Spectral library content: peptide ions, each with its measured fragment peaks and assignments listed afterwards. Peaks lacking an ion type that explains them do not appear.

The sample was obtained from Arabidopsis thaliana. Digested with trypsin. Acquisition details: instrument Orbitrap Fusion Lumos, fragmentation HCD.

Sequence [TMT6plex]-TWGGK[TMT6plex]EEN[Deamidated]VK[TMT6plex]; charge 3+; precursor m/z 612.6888
230.171; 56 = intact tag
331.219; 15 = b1
376.277; 18 = y1
475.345; 89 = y2
517.299; 6 = b2
559.325; 10 = b6++
590.372; 12 = y3
606.686; 11 = parent-H2O+++
607.019; 17 = parent-H2O+++ isotope
623.846; 17 = b7++
631.873; 5 = y7++
660.384; 14 = y8++
681.360; 100 = b8++
719.415; 6 = y4
730.895; 7 = b9++
753.423; 23 = y9++
ID confidence: 0.99

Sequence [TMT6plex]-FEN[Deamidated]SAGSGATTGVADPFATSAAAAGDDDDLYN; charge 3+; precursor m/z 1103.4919
120.081; 8 = immonium F
133.061; 14 = y1
136.076; 45 = immonium Y
217.133; 24 = internal PF-CO
230.170; 15 = intact tag
231.061; 6 = internal DD
245.128; 22 = internal PF
279.098; 8 = y2-NH3
296.124; 21 = y2
316.166; 20 = internal PFA
346.088; 19 = internal DDD
359.120; 6 = internal AGDD
417.213; 16 = internal PFAT
431.191; 7 = internal ADPF
506.282; 20 = b2
621.309; 100 = b3
708.341; 20 = b4
779.378; 22 = b5
836.399; 20 = b6
905.419; 7 = b7-H2O
923.431; 22 = b7
980.451; 30 = b8
1023.493; 11 = a9
1051.490; 50 = b9
1134.526; 11 = b10-H2O
1152.537; 23 = b10
1235.573; 6 = b11-H2O
1253.584; 12 = b11
1292.596; 8 = b12-H2O
1310.606; 31 = b12
1381.680; 10 = a13
1409.674; 23 = b13
1480.708; 20 = b14
1577.729; 7 = b15-H2O
1595.737; 52 = b15
ID confidence: 0.99